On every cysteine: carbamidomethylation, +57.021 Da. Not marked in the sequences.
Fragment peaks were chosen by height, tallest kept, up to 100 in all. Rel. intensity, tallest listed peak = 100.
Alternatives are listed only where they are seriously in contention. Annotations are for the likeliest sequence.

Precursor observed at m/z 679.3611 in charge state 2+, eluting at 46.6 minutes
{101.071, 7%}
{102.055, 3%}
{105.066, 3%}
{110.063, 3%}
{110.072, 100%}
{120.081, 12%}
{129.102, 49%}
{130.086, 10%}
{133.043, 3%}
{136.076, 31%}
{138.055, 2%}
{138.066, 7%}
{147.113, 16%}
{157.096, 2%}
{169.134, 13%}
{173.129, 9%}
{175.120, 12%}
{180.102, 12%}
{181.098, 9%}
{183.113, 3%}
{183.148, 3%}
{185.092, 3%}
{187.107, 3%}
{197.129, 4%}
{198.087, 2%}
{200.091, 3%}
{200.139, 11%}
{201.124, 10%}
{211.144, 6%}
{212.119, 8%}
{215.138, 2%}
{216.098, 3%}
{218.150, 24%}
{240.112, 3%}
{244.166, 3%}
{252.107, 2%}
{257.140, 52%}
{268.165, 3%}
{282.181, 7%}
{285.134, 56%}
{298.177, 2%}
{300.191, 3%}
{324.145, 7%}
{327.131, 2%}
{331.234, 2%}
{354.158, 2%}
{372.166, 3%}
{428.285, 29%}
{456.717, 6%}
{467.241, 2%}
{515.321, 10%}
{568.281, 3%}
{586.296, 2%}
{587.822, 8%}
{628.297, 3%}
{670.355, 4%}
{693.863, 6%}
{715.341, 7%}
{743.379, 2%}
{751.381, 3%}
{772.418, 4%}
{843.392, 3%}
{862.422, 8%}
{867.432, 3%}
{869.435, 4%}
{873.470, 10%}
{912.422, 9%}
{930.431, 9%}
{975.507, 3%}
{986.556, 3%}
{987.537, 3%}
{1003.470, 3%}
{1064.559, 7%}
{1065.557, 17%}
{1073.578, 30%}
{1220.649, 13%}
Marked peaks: 147.113 [y1]; 218.150 [y2]; 331.234 [y3]; 428.285 [y4]; 515.321 [y5]; 772.418 [y7]; 873.470 [y8]; 986.556 [y9]; 1073.578 [y10]; 1220.649 [y11]; 285.134 [b2]; 372.166 [b3]; 586.296 [b5]; 715.341 [b6]; 843.392 [b7]; 930.431 [b8]; 129.102 [y1-H2O]; 130.086 [y1-NH3]; 200.139 [y2-H2O]; 201.124 [y2-NH3]; 354.158 [b3-H2O]; 467.241 [b4-H2O]; 568.281 [b5-H2O]; 912.422 [b8-H2O]; 456.717 [b8-H2O 2+]; 257.140 [a2]; 670.355 [parent-H2O 2+]; 157.096 [int SP-CO]; 183.148 [int PL-CO]; 185.092 [int SP]; 197.129 [int LT-H2O]; 198.087 [int QS-H2O]; 211.144 [int PL]; 215.138 [int LT]; 216.098 [int QS]; 282.181 [int PLA]; 298.177 [int SPL]; 101.071 [Imm-Q]; 102.055 [Imm-E]; 110.072 [Imm-H]; 120.081 [Imm-F]
Best hit: HFSLTEQSPLAK
ID confidence: 0.99
Modifications: none
Elemental formula: C61H96N16O19
Matched intensity: 72%
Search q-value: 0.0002
From protein: Homogentisate 1,2-dioxygenase C-terminal domain-containing protein (DPMN_052067, A0A9D4CJ10)
Position in protein: 33-44
Taxon: Dreissena polymorpha
Observed mass: 1356.708 Da
Order not fixed by the main ion series: none

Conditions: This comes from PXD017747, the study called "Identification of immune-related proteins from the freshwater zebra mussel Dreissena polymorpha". The sample analysed here came from Dreissena polymorpha. For digestion, trypsin was used. Instrument for these spectra: Q Exactive HF.